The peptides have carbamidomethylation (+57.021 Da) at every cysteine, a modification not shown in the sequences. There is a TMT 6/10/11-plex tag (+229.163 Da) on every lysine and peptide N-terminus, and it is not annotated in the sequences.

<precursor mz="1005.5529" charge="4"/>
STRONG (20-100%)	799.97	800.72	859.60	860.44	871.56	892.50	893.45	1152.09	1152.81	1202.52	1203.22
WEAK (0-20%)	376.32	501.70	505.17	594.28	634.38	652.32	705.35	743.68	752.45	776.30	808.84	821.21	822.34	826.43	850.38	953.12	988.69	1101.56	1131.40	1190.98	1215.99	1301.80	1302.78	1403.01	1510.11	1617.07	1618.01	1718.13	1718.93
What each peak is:
| m/z | ion |
|---|---|
| 376.32 | y1+ |
| 501.70 | y7++ |
| 1152.09 | y19++ |
| 1202.52 | y20++ |
| 892.50 | b6+ |
| 652.32 | b10++ |
| 1403.01 | b11+ |
| 752.45 | b12++ |
| 1617.07 | b13+ |
| 1718.13 | b14+ |
| 859.60 | b14++ |
| 1190.98 | b20++ |
| 1510.11 | b26++ |
| 1131.40 | b19-H2O++ |
| 893.45 | b6+ 13C |
| 1618.01 | b13+ 13C |
Top candidate: YTLTLAPGQEVTLTPITSYTPIESIVPEAAEQK
Confidence: possible
Precursor neutral mass: 4018.182 Da

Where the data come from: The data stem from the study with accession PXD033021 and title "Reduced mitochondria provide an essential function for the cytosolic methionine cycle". Species sampled: Paratrimastix pyriformis. Sample conditions: material: cells; tmt channels: differential centrifugation subcellular fractions (LOPIT). The protease here was trypsin. Instrument used: Orbitrap Fusion. Fragmentation used: CID. Expect fragment mass errors of up to 0.5 m/z.